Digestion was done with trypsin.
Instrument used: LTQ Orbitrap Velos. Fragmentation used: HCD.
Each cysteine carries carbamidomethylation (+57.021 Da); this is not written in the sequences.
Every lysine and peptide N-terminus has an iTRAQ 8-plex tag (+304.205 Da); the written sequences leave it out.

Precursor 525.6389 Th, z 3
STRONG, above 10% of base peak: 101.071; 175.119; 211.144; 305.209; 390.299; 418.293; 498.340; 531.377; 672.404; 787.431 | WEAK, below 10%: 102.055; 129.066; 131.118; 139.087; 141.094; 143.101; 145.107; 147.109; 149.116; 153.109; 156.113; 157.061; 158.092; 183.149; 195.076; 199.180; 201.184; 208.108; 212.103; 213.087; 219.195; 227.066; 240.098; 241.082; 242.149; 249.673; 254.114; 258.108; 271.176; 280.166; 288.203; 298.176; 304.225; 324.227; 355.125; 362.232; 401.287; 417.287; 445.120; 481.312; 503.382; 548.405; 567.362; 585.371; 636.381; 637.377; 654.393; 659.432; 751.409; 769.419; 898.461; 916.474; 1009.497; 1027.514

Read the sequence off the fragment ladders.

The neutral mass of the precursor (m/z 525.6389, 3+) is 1573.895 Da.

Beginning at water plus a proton (19.018), read the y ions from the C-terminus:
y1 175.119: +156.101 = R
y2 288.203: +113.084 = L/I
y3 401.287: +113.084 = L/I
y4 498.340: +97.053 = P
y5 585.371: +87.031 = S
y6 672.404: +87.033 = S
y7 787.431: +115.027 = D
y8 916.474: +129.043 = E
The last y ion falls 658.43 short of MH+, which corresponds to a stretch of undetermined residues

The b ladder begins at 1.007 (a proton) and is read from the N-terminus:
b1 418.293: +417.286 = L/I with the terminal +304.21
b2 531.377: +113.084 = L/I
b3 659.432: +128.055 = Q

For the matched peptide, LLQEDSSPLLR, the calculated mass is 1573.898 Da. These steps cannot tell L from I.

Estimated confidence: high
Fragment matches:
175.119	y(1)
288.203	y(2)
401.287	y(3)
498.340	y(4)
249.673	y(4)++
585.371	y(5)
672.404	y(6)
787.431	y(7)
916.474	y(8)
418.293	b(1)
531.377	b(2)
659.432	b(3)
158.092	y(1)-NH3
271.176	y(2)-NH3
481.312	y(4)-NH3
567.362	y(5)-H2O
654.393	y(6)-H2O
769.419	y(7)-H2O
898.461	y(8)-H2O
1027.514	y(9)-NH3
390.299	a(1)
503.382	a(2)
183.149	internal PL-CO
211.144	internal PL
240.098	internal QE-H2O
242.149	internal LQ
258.108	internal QE
280.166	internal SPL-H2O
298.176	internal SPL
324.227	internal PLL
101.071	imm(Q)
102.055	imm(E)
305.209	intact tag